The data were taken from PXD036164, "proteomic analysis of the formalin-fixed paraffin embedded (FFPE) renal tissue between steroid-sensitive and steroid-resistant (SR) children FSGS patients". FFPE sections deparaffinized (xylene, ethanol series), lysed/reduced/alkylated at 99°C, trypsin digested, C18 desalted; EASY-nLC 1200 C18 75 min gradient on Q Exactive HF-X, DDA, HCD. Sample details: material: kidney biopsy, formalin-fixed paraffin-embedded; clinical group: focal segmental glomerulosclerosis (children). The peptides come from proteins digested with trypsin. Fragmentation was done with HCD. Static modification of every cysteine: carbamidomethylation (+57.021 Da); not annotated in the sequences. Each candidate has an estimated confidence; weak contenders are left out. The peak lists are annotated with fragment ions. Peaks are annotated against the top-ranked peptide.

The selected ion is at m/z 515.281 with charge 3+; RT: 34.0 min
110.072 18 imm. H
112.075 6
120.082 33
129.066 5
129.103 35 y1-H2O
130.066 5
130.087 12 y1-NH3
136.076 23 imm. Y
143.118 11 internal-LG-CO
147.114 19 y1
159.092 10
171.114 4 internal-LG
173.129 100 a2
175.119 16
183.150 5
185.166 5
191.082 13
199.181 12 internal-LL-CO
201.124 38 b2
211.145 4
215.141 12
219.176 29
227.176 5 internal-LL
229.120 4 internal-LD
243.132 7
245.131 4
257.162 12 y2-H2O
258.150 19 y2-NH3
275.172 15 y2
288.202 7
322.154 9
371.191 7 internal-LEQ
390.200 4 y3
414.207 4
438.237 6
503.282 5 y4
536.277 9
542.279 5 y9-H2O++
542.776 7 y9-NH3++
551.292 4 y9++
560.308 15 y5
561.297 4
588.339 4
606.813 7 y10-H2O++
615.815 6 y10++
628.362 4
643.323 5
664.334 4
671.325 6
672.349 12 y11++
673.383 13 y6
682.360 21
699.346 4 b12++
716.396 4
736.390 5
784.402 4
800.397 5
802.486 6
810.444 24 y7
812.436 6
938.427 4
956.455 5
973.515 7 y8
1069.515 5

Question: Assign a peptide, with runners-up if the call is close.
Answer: SLLEQYHLGLDQK [0.99]

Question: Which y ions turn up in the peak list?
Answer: y1, y2, y3, y4, y5, y6, y7, y8, y9, y10 and y11.